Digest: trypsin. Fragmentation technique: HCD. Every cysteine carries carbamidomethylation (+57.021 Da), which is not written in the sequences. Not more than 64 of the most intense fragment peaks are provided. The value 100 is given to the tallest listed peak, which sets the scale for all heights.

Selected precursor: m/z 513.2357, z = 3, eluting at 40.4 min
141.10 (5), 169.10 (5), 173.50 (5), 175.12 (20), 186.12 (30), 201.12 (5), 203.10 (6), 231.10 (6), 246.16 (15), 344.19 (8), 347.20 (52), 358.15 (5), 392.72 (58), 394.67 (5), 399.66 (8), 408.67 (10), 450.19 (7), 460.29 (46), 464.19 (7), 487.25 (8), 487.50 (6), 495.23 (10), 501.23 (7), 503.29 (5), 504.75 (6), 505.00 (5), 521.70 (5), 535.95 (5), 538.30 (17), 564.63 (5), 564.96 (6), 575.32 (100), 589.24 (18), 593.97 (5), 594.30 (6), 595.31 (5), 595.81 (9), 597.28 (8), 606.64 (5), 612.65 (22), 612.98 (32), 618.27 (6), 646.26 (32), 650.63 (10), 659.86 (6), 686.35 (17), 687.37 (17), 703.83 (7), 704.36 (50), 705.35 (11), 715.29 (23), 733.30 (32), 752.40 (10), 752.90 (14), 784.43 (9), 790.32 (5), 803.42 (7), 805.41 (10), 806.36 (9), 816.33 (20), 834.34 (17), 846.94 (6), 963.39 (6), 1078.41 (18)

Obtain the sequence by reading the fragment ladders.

The 3+ precursor at m/z 513.2357 corresponds to a neutral mass of 1536.685 Da.

y series, read from the C-terminus, beginning at water plus a proton (19.018):
y1 175.12: +156.10 = R
y2 246.16: +71.04 = A
y3 347.20: +101.04 = T
y4 460.29: +113.09 = L/I
y5 575.32: +115.03 = D
y6 704.36: +129.04 = E
y7 805.41: +101.05 = T
Delta (MH+ - last y): 732.28 = an open gap

b series (read from the N-terminus; start 1.007, a proton):
b? 589.24: +588.23 = an open gap
b? 646.26: +57.02 = G
b? 733.30: +87.04 = S
b? 834.34: +101.04 = T
b? 963.39: +129.05 = E
b? 1078.41: +115.02 = D

Sequence with mass gaps: [588.23]GSTEDLTAR. L stands for leucine or isoleucine, which have the same mass.

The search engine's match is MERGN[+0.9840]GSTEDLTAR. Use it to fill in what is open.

MERGN[+0.9840] accounts for the 588.23 gap (calc. 588.233).
The whole peptide comes to 1536.684 Da, against 1536.685 measured.

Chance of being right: 0.95
Interpreted peaks:
575.32: y5
347.20: y3
704.36: y6
460.29: y4
733.30: b7
646.26: b6
715.29: b7-H2O
175.12: y1
816.33: b8-H2O
1078.41: b10
589.24: b5
834.34: b8
686.35: y6-H2O
246.16: y2
805.41: y7
408.67: b8-H2O^2+
703.83: y13^2+
231.10: TE internal
963.39: b9
203.10: TE-CO internal
618.27: a6
358.15: b7-H2O^2+